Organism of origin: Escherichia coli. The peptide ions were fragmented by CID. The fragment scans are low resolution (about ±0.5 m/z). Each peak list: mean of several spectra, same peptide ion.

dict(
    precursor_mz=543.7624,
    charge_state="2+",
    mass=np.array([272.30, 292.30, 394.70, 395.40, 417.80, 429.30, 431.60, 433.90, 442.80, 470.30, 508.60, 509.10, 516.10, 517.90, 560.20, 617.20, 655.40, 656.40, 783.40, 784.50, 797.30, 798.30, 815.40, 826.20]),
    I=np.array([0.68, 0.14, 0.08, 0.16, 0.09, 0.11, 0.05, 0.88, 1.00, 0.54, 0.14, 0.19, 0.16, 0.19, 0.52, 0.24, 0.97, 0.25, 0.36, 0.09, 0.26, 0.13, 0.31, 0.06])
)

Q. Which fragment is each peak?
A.
272.30 → y2
470.30 → y4
655.40 → y6
783.40 → y7
442.80 → y8²⁺
560.20 → b5
617.20 → b6
815.40 → b8
797.30 → b8-H2O
656.40 → y6 M+1
784.50 → y7 M+1
798.30 → b8-H2O M+1

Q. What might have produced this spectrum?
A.
1. SDTQQGPTPR (confidence 99%)

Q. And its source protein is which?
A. Penicillin-binding protein 1A (mrcA, P02918), residues 387 to 396.